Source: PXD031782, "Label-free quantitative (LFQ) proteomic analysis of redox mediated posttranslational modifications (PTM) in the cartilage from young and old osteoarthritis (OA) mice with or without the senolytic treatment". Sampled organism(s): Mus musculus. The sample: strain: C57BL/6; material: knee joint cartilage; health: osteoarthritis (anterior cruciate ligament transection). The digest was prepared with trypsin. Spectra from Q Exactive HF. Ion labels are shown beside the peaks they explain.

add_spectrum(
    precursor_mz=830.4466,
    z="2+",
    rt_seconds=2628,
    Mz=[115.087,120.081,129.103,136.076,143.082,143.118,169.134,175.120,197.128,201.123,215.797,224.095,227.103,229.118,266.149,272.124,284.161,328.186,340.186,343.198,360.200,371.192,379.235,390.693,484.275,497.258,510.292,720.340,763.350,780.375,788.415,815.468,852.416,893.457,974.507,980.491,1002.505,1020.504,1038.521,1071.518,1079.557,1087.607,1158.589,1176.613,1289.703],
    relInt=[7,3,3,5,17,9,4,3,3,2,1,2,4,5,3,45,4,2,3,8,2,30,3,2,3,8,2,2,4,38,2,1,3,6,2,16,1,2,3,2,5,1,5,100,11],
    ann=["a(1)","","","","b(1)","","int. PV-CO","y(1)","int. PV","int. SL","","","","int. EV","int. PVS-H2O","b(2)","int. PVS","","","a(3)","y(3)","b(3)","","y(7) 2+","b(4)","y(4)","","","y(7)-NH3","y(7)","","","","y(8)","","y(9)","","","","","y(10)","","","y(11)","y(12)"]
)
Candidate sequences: {"[Carbamyl]-VEVLPVSLPGEHGQR": "good, 85%"}
PTMs: carbamylation on the N-terminus | Molecular formula: C72H118N22O23 | Monoisotopic mass: 1658.8740 Da | Share of listed intensity explained: 84% | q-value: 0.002 | Protein: Fibronectin (Fn1, P11276) | Residues: 938-952 | Order not fixed by the main ion series: P9-E11, G13-Q14